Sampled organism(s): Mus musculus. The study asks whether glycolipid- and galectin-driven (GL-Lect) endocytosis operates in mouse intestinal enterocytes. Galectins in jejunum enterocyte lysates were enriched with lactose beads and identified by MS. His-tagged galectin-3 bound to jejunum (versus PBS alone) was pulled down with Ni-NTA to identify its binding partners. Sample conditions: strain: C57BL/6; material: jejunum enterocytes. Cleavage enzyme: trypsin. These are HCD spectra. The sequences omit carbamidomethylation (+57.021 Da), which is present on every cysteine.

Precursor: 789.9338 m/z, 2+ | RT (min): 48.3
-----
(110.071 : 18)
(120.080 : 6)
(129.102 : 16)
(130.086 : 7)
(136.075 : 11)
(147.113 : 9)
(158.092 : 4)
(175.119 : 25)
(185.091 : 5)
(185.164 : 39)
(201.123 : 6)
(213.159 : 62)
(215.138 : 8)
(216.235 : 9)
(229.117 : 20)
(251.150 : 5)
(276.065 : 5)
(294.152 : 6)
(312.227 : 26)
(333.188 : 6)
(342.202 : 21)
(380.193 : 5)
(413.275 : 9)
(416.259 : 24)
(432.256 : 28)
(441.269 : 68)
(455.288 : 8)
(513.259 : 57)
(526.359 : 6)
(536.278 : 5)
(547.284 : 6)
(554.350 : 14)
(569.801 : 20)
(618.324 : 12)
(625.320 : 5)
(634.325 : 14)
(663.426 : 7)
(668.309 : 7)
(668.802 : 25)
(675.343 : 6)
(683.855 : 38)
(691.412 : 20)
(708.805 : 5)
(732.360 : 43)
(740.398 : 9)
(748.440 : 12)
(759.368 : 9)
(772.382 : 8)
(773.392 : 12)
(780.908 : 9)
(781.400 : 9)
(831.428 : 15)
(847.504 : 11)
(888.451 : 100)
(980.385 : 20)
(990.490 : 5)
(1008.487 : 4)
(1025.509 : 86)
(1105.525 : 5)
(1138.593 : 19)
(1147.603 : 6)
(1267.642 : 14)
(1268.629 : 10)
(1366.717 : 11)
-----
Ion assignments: 110.07 -> H immonium; 158.09 -> y1-NH3; 175.12 -> y1; 185.16 -> a2; 201.12 -> VE-CO internal; 213.16 -> b2; 229.12 -> VE internal; 251.15 -> IH internal; 312.23 -> b3; 333.19 -> y3; 342.20 -> IVE internal; 380.19 -> EIH internal; 413.28 -> a4; 432.26 -> y4; 441.27 -> b4; 455.29 -> IVEI internal; 513.26 -> y10 2+; 526.36 -> a5; 547.28 -> y5; 554.35 -> b5; 569.80 -> y11 2+; 625.32 -> y12-H2O 2+; 634.33 -> y12 2+; 675.34 -> y6; 683.86 -> y13 2+; 691.41 -> b6; 732.36 -> y7; 740.40 -> y14 2+; 748.44 -> b7; 831.43 -> y8; 847.50 -> b8; 888.45 -> y9; 1008.49 -> y10-NH3; 1025.51 -> y10; 1138.59 -> y11; 1147.60 -> b11; 1267.64 -> y12; 1366.72 -> y13
Best hit: VIVEIHGVGQDVASR (confidence 0.99)
Formula: C68H115N21O22 | Intensity explained: 78% | Bond coverage: 13 of 14 | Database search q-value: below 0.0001 | From protein: 1-phosphatidylinositol 4,5-bisphosphate phosphodiesterase delta-1 (Plcd1, Q8R3B1) | Position in protein: 656-670 | Observed mass: 1577.853 Da | Order not shown by the fragments: A13-S14